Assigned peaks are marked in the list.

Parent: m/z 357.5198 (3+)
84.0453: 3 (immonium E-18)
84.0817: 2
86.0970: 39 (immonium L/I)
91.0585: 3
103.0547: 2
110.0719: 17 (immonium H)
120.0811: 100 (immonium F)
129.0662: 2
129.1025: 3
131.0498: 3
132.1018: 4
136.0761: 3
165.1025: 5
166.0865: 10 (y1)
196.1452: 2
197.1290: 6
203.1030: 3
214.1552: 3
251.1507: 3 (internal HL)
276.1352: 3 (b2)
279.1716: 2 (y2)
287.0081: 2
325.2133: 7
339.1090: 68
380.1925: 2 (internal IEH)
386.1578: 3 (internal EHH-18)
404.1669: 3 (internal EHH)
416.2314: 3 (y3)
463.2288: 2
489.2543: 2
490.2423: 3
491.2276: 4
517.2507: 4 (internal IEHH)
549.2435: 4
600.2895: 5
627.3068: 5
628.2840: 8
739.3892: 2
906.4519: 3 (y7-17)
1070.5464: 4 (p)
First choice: FQIEHHLF (confidence 95%)
Modifications: none | Molecular formula: C52H71N13O12 | Monoisotopic mass: 1069.5345 Da | Precursor mass error: +2.8 ppm | Share of listed intensity explained: 56% | Bond coverage: 4 of 7 | Observed mass: 1069.538 Da | Order not fixed by the main ion series: F1-Q2, I3-H5

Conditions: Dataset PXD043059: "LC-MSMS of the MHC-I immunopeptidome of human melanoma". Species of origin: Homo sapiens. Sample conditions: extract: MHC class I immunoprecipitated peptides. Undigested sample; no protease applied. Source instrument: orbitrap.